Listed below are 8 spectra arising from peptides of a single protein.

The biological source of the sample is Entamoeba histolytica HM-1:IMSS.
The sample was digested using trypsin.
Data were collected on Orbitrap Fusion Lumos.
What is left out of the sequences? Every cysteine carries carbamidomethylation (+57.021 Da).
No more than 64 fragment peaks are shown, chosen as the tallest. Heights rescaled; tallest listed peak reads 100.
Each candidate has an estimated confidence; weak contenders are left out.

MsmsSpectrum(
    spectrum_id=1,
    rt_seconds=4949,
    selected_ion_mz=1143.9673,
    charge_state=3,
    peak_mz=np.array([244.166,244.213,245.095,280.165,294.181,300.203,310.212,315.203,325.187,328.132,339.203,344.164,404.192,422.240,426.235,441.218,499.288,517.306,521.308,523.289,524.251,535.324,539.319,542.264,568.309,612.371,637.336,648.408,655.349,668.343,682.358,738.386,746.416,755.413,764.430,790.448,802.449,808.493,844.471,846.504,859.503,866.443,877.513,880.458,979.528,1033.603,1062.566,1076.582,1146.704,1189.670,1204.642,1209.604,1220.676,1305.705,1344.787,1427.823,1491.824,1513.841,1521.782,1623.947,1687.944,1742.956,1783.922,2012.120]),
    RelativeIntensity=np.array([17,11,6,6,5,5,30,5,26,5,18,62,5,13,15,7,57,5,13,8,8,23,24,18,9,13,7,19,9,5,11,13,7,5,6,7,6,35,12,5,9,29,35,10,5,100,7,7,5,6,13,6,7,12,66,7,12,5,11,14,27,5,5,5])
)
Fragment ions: 244.166 [y2 +PK], 315.203 [y3 +A], 499.288 [y5 +PS], 612.371 [y6 +L], 808.493 [y8 +PV], 1033.603 [y10 +PQ], 517.306 [y10 2+], 1344.787 [y13 +PTI], 1491.824 [y14 +M(ox)], 746.416 [y14 2+], 1687.944 [y16 +PV], 844.471 [y16 2+], 2012.120 [y19 +PVQ], 426.235 [b4], 539.319 [b5 +L], 764.430 [b7 +PQ], 877.513 [b8 +I], 1220.676 [b11 +PVM(ox)], 1742.956 [b16], 1427.823 [y14-CH4SO], 1623.947 [y16-CH4SO], 521.308 [b5-H2O], 859.503 [b8-H2O], 245.095 [int(M(ox)P)], 310.212 [int(PVL)], 325.187 [int(QPV)], 339.203 [int(LPQ)], 344.164 [int(PVM(ox))], 422.240 [int(PVQP)], 441.218 [int(PVM(ox)P)], 523.289 [int(PTPVQ)], 535.324 [int(PVLPQ)], 542.264 [int(PVM(ox)PT)], 648.408 [int(PVLPQI)], 655.349 [int(PVM(ox)PTI)], 668.343 [int(PVQPVM(ox))], 682.358 [int(PQIPVM(ox))]
Peptide: TQPVLPQIPVM(ox)PTPVQPVM(ox)PTIPQPVLPSAPK
Reliability: 0.99

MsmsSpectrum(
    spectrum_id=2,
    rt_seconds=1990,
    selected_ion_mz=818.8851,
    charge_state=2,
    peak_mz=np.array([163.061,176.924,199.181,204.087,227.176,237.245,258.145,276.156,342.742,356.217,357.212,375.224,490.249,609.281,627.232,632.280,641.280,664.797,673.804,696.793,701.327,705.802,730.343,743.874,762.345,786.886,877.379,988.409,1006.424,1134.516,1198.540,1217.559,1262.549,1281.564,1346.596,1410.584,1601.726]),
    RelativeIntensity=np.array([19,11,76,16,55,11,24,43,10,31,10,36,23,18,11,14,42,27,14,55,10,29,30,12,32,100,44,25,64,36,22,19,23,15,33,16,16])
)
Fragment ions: 276.156 [y2 +EK], 375.224 [y3 +V], 490.249 [y4 +D], 877.379 [y7 +EEE], 1006.424 [y8 +E], 1134.516 [y9 +K], 1281.564 [y10 +M(ox)], 641.280 [y10 2+], 1410.584 [y11 +E], 705.802 [y11 2+], 762.345 [y12 2+ +L], 227.176 [b2 +IL], 356.217 [b3 +E], 1262.549 [b10], 258.145 [y2-H2O], 357.212 [y3-H2O], 988.409 [y8-H2O], 1217.559 [y10-CH4SO], 609.281 [y10-CH4SO 2+], 632.280 [y10-H2O 2+], 1346.596 [y11-CH4SO], 673.804 [y11-CH4SO 2+], 696.793 [y11-H2O 2+], 730.343 [y12-CH4SO 2+], 199.181 [a2], 786.886 [precursor-CH4SO 2+]
Peptide: ILEM(ox)KEEEEDVEK
Reliability: 0.99

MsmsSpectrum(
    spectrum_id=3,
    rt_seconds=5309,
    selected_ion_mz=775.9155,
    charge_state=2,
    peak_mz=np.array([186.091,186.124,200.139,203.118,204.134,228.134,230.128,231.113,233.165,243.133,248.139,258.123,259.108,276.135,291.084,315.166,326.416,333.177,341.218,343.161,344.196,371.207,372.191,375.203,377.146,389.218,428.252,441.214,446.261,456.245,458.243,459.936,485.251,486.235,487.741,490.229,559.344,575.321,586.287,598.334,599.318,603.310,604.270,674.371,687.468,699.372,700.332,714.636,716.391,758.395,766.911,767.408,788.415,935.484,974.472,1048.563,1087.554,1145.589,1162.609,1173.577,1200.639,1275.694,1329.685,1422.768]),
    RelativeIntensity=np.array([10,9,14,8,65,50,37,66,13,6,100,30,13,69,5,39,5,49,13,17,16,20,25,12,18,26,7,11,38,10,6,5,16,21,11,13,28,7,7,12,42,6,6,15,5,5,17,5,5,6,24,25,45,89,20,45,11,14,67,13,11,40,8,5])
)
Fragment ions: 204.134 [y2 +GK], 333.177 [y3 +E], 446.261 [y4 +L], 559.344 [y5 +L], 674.371 [y6 +D], 788.415 [y7 +N], 935.484 [y8 +F], 1048.563 [y9 +L], 1162.609 [y10 +N], 1275.694 [y11 +I], 1422.768 [y12 +F], 276.135 [b2 +QF], 389.218 [b3 +I], 186.124 [y2-H2O], 315.166 [y3-H2O], 428.252 [y4-H2O], 1145.589 [y10-NH3], 258.123 [b2-H2O], 259.108 [b2-NH3], 371.207 [b3-H2O], 372.191 [b3-NH3], 485.251 [b4-H2O], 486.235 [b4-NH3], 598.334 [b5-H2O], 599.318 [b5-NH3], 974.472 [b8-H2O], 1087.554 [b9-H2O], 1200.639 [b10-H2O], 1329.685 [b11-H2O], 248.139 [a2], 766.911 [precursor-H2O 2+], 767.408 [precursor-NH3 2+], 200.139 [int(IN-CO)], 228.134 [int(IN)], 243.133 [int(LE)], 341.218 [int(INL)], 343.161 [int(NDL)], 375.203 [int(FIN)], 377.146 [int(FND)], 456.245 [int(NDLL)], 490.229 [int(LFND)]
Peptide: QFINLFNDLLEGK
Reliability: 0.99

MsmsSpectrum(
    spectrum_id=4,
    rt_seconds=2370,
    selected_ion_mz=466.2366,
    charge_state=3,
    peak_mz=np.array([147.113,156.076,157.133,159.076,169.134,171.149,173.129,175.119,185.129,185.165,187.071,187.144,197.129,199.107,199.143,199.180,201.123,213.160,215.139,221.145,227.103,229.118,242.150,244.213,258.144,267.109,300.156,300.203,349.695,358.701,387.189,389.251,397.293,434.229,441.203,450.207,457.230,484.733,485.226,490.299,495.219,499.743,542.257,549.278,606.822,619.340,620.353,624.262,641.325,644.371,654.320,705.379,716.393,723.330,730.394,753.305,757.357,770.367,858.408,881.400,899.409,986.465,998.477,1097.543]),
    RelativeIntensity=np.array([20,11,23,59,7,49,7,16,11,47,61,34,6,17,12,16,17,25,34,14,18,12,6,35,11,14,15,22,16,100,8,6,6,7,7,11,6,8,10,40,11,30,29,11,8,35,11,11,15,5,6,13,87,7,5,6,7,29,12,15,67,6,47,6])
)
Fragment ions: 147.113 [y1 +K], 542.257 [y4 +HEE], 641.325 [y5 +V], 770.367 [y6 +E], 899.409 [y7 +E], 450.207 [y7 2+], 998.477 [y8 +V], 499.743 [y8 2+], 1097.543 [y9 +V], 549.278 [y9 2+], 187.071 [b2 +GE], 300.156 [b3 +I], 258.144 [y2-H2O], 387.189 [y3-H2O], 881.400 [y7-H2O], 441.203 [y7-H2O 2+], 159.076 [a2], 457.230 [int(VVEE)], 495.219 [int(EEVH)]
Peptide: GEIVVEEVHEEK
Reliability: 0.99

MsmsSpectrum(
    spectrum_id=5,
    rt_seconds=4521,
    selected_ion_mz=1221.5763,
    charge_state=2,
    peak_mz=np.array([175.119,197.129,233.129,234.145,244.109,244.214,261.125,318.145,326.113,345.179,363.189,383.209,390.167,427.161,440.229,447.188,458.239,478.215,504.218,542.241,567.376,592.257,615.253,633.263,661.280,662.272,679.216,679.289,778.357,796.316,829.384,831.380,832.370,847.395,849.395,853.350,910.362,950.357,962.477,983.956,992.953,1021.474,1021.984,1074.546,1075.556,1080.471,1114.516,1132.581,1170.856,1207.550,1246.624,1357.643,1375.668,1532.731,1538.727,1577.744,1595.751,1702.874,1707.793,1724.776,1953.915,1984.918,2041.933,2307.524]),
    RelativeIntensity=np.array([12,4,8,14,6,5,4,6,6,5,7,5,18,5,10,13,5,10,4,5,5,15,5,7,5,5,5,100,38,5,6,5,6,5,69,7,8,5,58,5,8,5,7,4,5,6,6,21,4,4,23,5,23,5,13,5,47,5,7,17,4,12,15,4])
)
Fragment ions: 234.145 [y2 +SK], 363.189 [y3 +E], 478.215 [y4 +D], 592.257 [y5 +N], 679.289 [y6 +S], 778.357 [y7 +V], 849.395 [y8 +A], 962.477 [y9 +I], 1075.556 [y10 +I], 1132.581 [y11 +G], 1246.624 [y12 +N], 1375.668 [y13 +E], 1538.727 [y14 +Y], 1595.751 [y15 +G], 1724.776 [y16 +E], 1984.918 [y18 +PY], 992.953 [y18 2+], 2041.933 [y19 +G], 1021.474 [y19 2+], 1114.516 [y20 2+ +W], 458.239 [b4], 847.395 [b7 +PYE], 345.179 [y3-H2O], 661.280 [y6-H2O], 831.380 [y8-H2O], 832.370 [y8-NH3], 1357.643 [y13-H2O], 1577.744 [y15-H2O], 983.956 [y18-H2O 2+], 197.129 [b2-H2O], 383.209 [b3-H2O], 440.229 [b4-H2O], 829.384 [b7-H2O], 233.129 [int(PY-CO)], 244.109 [int(WG)], 261.125 [int(PY)], 318.145 [int(GPY)], 390.167 [int(PYE)], 447.188 [int(GPYE)], 1021.984 [y19 2+ iso1]
Peptide: LTWGPYEGYENGIIAVSNDESK
Reliability: 0.99

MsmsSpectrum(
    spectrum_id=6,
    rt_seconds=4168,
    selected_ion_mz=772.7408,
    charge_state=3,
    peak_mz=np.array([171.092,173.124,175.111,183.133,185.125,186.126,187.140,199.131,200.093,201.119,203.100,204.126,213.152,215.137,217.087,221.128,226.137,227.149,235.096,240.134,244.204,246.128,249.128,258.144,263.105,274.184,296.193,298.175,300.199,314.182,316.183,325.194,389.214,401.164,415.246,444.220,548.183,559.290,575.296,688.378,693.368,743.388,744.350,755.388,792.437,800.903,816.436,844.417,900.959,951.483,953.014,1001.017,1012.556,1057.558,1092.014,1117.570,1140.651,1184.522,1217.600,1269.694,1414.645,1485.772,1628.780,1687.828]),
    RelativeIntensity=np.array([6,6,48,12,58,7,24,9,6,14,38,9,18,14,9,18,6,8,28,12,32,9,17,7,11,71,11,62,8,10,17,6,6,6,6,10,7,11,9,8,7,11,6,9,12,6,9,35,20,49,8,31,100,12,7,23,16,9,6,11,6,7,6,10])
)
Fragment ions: 274.184 [y2 +VR], 389.214 [y3 +D], 575.296 [y4 +W], 688.378 [y5 +L], 816.436 [y6 +Q], 1012.556 [y8 +PV], 1140.651 [y9 +K], 1269.694 [y10 +E], 1485.772 [y12 +SE], 743.388 [y12 2+], 800.903 [y13 2+ +D], 1687.828 [y14 +S], 844.417 [y14 2+], 900.959 [y15 2+ +I], 951.483 [y16 2+ +T], 1001.017 [y17 2+ +V], 1057.558 [y18 2+ +I], 203.100 [b2 +TT], 316.183 [b3 +I], 298.175 [b3-H2O], 215.137 [int(TI)], 240.134 [int(EK-H2O)], 258.144 [int(EK)]
Peptide: TTIVTISDSEEKPVQLWDVR
Reliability: 0.99

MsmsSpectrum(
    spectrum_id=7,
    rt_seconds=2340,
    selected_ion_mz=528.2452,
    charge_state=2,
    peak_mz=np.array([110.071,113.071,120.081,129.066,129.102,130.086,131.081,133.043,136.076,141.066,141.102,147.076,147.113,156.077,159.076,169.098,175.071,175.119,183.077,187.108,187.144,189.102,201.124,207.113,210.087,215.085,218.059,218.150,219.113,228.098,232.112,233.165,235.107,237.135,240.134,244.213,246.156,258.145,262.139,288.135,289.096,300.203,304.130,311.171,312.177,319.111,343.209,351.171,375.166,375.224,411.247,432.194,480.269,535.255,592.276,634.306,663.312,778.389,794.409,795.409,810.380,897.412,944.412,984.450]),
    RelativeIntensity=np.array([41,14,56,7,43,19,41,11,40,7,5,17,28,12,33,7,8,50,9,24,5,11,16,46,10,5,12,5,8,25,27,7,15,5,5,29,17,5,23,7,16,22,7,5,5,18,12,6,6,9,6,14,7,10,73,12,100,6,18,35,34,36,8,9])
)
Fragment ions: 147.113 [y1 +K], 262.139 [y2 +D], 375.224 [y3 +I], 535.255 [y4 +C], 592.276 [y5 +G], 663.312 [y6 +A], 810.380 [y7 +F], 897.412 [y8 +S], 984.450 [y9 +S], 159.076 [b2 +AS], 129.102 [y1-H2O], 130.086 [y1-NH3], 141.066 [b2-H2O], 228.098 [b3-H2O], 375.166 [b4-H2O], 131.081 [a2], 129.066 [int(AG)], 147.076 [int(SS-CO)], 175.071 [int(SS)], 207.113 [int(SF-CO)], 218.059 [int(GC)], 219.113 [int(FA)], 235.107 [int(SF)], 289.096 [int(AGC)], 120.081 [immonium F], 133.043 [immonium C(cam)]
Peptide: ASSFAGCIDK
Reliability: 0.99

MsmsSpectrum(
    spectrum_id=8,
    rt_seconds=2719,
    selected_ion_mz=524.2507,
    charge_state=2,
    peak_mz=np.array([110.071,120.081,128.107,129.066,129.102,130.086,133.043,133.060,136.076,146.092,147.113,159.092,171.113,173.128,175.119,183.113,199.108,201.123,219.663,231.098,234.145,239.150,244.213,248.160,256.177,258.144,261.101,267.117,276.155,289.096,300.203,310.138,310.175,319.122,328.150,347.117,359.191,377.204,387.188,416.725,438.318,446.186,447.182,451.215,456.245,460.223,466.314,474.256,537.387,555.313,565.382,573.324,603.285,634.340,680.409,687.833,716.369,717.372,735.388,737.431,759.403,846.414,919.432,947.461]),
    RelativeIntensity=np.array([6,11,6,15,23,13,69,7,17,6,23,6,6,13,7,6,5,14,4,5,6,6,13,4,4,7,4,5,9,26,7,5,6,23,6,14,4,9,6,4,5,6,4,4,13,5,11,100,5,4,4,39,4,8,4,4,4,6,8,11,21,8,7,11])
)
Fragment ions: 147.113 [y1 +K], 276.155 [y2 +E], 377.204 [y3 +T], 474.256 [y4 +P], 573.324 [y5 +V], 759.403 [y6 +W], 919.432 [y7 +C], 460.223 [y7 2+], 129.066 [b2 +GA], 289.096 [b3 +C], 129.102 [y1-H2O], 130.086 [y1-NH3], 258.144 [y2-H2O], 359.191 [y3-H2O], 456.245 [y4-H2O], 555.313 [y5-H2O], 451.215 [y7-H2O 2+], 261.101 [a3], 171.113 [int(PT-CO)], 199.108 [int(PT)], 231.098 [int(TE)], 310.138 [int(PTE-H2O)], 319.122 [int(CW-CO)], 328.150 [int(PTE)], 347.117 [int(CW)], 446.186 [int(CWV)], 133.043 [immonium C(cam)], 159.092 [immonium W]
Peptide: GACWVPTEK
Reliability: 0.99

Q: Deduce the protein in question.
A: WD domain containing protein (EHI_103410, A0A8U0WQ03).

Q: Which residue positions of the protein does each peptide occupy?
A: LTWGPYEGYENGIIAVSNDESK (65-86), ILEMKEEEEDVEK (95-107), GACWVPTEK (210-218), TTIVTISDSEEKPVQLWDVR (219-238), GEIVVEEVHEEK (476-487), TQPVLPQIPVMPTPVQPVMPTIPQPVLPSAPK (769-800), ASSFAGCIDK (929-938), QFINLFNDLLEGK (946-958).

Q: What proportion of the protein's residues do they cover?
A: Residue count: 131 covered of 998 total (13%).